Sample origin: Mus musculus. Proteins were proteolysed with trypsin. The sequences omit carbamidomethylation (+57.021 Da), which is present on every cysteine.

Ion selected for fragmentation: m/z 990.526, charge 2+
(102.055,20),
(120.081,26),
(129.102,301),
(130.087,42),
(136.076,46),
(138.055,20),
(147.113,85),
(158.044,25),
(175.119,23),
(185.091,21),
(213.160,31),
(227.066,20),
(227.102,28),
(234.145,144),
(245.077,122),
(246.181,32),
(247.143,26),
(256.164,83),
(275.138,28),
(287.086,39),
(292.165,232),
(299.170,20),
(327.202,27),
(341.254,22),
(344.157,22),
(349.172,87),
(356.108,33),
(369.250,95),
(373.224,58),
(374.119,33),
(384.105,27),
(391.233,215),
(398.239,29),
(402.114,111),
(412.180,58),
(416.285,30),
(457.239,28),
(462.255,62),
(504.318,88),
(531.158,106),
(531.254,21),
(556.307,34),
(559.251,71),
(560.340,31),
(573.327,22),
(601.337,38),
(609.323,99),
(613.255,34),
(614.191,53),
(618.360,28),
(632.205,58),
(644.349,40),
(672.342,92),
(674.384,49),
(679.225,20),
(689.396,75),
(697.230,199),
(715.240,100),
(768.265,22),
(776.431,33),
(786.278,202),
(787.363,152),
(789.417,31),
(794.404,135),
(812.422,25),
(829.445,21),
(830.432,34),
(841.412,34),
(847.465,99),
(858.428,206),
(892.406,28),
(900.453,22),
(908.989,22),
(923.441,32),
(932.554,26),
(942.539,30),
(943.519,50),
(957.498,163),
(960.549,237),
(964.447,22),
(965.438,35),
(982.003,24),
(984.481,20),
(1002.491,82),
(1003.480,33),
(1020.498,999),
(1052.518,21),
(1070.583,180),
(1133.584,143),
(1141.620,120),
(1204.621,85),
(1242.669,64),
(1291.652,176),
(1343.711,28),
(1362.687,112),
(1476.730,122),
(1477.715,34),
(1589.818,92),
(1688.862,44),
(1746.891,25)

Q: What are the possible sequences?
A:
* YKVLNASAIPEGQFIDSK: 0.99

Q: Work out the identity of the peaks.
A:
- 1020.498: y9
- 129.102: y1-H2O
- 960.549: b9
- 292.165: b2
- 391.233: b3
- 1291.652: y12
- 234.145: y2
- 1133.584: y10
- 794.404: y7
- 1476.730: y14
- 1362.687: y13
- 847.465: b8
- 609.323: y5
- 1589.818: y15
- 504.318: b4
- 349.172: y3
- 1204.621: y11
- 147.113: y1
- 1002.491: y9-H2O
- 689.396: b6
- 559.251: internal PEGQF
- 462.255: y4
- 373.224: b3-H2O
- 412.180: internal PEGQ
- 943.519: b9-NH3
- 136.076: Y immonium
- 130.087: y1-NH3
- 601.337: b5-NH3
- 830.432: b8-NH3
- 1003.480: y9-NH3
- 776.431: b7
- 923.441: y8
- 213.160: internal VL
- 942.539: b9-H2O
- 398.239: internal VLNA
- 227.102: internal PE
- 275.138: b2-NH3
- 618.360: b5
- 327.202: internal VLN
- 932.554: a9
- 120.081: F immonium
- 1746.891: b16
- 982.003: p-NH3++
- 341.254: internal KVL
- 908.989: y17++
- 344.157: internal NASA
- 102.055: E immonium
- 299.170: internal LNA